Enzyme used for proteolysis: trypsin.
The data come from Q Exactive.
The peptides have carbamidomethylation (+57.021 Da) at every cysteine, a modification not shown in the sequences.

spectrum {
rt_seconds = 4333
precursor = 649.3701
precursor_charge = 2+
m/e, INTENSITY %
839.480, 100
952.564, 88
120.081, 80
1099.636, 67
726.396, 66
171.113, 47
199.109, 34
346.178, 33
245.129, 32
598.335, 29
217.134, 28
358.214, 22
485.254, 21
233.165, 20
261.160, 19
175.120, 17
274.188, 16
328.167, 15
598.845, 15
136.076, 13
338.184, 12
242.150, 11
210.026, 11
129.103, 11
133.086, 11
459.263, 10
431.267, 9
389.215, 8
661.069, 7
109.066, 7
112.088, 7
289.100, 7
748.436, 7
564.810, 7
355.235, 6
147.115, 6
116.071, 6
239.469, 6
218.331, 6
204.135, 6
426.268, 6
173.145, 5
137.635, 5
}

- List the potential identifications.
  TPFLLQLFYR - 99%

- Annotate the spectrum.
  y1 (175.120), y2 (338.184), y3 (485.254), y4 (598.335), y5 (726.396), y6 (839.480), y7 (952.564), y8 (1099.636), y9 2+ (598.845), b2 (199.109), b3 (346.178), b4 (459.263), b3-H2O (328.167), a2 (171.113), a4 (431.267), internal-PF-CO (217.134), internal-FL-CO (233.165), internal-LQ (242.150), internal-PF (245.129), internal-FL (261.160), internal-LLQ (355.235), internal-PFL (358.214), immonium R-NH3 (112.088), immonium F (120.081), immonium Y (136.076)

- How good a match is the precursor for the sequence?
  With a calculated m/z of 649.3688, the error comes to +2.0 ppm.

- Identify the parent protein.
  Histone deacetylase complex subunit SAP18 (FUG_LOCUS477613, A0A4U9ERS0, Gibberella zeae), residues 14 to 23.